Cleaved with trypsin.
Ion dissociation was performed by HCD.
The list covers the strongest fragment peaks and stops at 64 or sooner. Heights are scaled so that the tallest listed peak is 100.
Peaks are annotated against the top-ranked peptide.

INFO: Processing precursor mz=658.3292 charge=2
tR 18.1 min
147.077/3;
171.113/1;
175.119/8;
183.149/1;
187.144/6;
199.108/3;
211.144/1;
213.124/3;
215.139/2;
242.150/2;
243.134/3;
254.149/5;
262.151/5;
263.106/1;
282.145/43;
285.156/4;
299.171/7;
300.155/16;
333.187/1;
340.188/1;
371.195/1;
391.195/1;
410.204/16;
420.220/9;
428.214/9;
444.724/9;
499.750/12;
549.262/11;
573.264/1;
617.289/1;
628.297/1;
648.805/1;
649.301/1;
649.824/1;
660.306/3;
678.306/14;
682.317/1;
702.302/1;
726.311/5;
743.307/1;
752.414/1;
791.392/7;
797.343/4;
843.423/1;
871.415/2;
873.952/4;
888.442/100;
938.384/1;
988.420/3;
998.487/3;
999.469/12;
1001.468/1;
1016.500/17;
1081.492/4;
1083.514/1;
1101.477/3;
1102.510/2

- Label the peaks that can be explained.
  175.119	y1
183.149	int. PL-CO
211.144	int. PL
215.139	int. LE-CO
243.134	int. LE
262.151	y2
282.145	b2-H2O
300.155	b2
333.187	y3
340.188	int. PLE
410.204	b3-H2O
420.220	y4
428.214	b3
444.724	y8++
499.750	y9-H2O++
549.262	y5
678.306	y6
791.392	y7
871.415	y8-NH3
888.442	y8
998.487	y9-H2O
999.469	y9-NH3
1016.500	y9

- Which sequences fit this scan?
  [+42.0106]-EKQPLEESASR 99%

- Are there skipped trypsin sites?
  Missed cleavages: 1; C-terminal to K2.

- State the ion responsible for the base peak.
  m/z: 888.442 | Ion: y8 | Description: the last 8 residues (PLEESASR), charge 1+

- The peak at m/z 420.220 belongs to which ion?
  It is y4 at m/z 420.220: the last 4 residues (SASR), charge 1+.